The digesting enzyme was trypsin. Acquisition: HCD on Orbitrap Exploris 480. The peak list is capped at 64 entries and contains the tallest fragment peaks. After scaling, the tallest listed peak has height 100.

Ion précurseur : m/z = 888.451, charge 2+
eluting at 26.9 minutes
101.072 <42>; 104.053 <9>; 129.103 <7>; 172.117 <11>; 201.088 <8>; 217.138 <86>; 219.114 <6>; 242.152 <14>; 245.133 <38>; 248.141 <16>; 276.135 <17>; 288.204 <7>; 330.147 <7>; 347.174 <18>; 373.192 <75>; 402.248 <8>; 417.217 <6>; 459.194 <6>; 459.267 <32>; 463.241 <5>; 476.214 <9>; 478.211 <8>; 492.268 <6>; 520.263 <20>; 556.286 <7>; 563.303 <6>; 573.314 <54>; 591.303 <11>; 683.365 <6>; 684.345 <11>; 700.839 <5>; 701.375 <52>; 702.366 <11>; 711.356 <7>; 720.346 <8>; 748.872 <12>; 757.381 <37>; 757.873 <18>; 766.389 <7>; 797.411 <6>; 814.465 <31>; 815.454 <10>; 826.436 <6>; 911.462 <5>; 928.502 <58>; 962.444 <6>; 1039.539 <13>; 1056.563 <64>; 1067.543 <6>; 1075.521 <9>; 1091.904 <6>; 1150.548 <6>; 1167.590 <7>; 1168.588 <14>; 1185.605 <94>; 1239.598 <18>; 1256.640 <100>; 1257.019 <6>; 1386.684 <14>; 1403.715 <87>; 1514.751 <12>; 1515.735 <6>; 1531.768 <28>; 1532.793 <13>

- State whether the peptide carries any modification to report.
  None to report.

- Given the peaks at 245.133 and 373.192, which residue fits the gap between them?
  The residue mass of glutamine (Q) is 128.059, which matches the gap of 128.059.

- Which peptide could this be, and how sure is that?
  MIQFAEQNLQNGNRL [99%]

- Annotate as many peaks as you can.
  * 101.072 = imm(Q)
* 104.053 = imm(M)
* 201.088 = internal AE
* 217.138 = a2
* 219.114 = internal FA
* 242.152 = internal IQ
* 245.133 = b2
* 248.141 = internal QF-CO
* 276.135 = internal QF
* 288.204 = y2
* 347.174 = internal QFA
* 373.192 = b3
* 402.248 = y3
* 459.267 = y4
* 476.214 = internal QFAE
* 492.268 = a4
* 520.263 = b4
* 556.286 = y5-NH3
* 563.303 = a5
* 573.314 = y5
* 591.303 = b5
* 684.345 = y6-NH3
* 701.375 = y6
* 702.366 = y12²⁺
* 720.346 = b6
* 757.381 = y13-H2O²⁺
* 757.873 = y13-NH3²⁺
* 766.389 = y13²⁺
* 814.465 = y7
* 911.462 = y8-NH3
* 928.502 = y8
* 962.444 = b8
* 1039.539 = y9-NH3
* 1056.563 = y9
* 1075.521 = b9
* 1167.590 = y10-H2O
* 1168.588 = y10-NH3
* 1185.605 = y10
* 1239.598 = y11-NH3
* 1256.640 = y11
* 1386.684 = y12-NH3
* 1403.715 = y12
* 1514.751 = y13-NH3
* 1531.768 = y13

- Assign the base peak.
  The peak at m/z 1256.640 comes from y11, that is, the last 11 residues (AEQNLQNGNRL), charge 1+.